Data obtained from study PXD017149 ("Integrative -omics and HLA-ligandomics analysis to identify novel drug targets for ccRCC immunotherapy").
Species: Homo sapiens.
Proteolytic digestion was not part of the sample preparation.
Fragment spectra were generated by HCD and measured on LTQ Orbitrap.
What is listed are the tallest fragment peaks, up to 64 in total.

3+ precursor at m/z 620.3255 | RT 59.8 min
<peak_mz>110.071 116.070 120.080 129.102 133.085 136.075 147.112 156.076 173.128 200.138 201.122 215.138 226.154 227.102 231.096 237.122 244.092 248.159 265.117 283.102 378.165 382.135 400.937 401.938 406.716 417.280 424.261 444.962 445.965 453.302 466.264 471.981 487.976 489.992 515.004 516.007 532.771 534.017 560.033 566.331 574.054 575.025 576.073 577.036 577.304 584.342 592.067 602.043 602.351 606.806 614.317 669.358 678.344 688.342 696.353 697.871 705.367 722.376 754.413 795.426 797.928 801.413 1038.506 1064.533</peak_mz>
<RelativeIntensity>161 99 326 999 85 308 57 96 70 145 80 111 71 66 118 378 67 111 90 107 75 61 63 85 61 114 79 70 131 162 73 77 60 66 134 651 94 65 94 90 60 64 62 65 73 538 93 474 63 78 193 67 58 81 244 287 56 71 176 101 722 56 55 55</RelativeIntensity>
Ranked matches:
1) EDHVKLVNEVTEFAKT: 90%
Mods: none; Monoisotopic mass: 1857.9472 Da; Error: +4.0 ppm; Share of listed intensity explained: 19%; Bond coverage: 8 of 15; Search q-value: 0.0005; Source protein: Albumin (ALB, P02768); Species: Homo sapiens; Neutral mass: 1857.955 Da; Order taken from the database: D2-H3, V4-L6, N8-E9, T11-E12, F13-A14, K15-T16
Peak annotations:
110.071,Imm-H
116.070,y2-NH3++
120.080,Imm-F
248.159,y2
382.135,b3
466.264,y4
532.771,b9++
577.304,y15+++
614.317,parent-H2O+++
678.344,y6-H2O
688.342,b12-H2O++
696.353,y6
722.376,b6
795.426,y7
1038.506,y9
1064.533,b9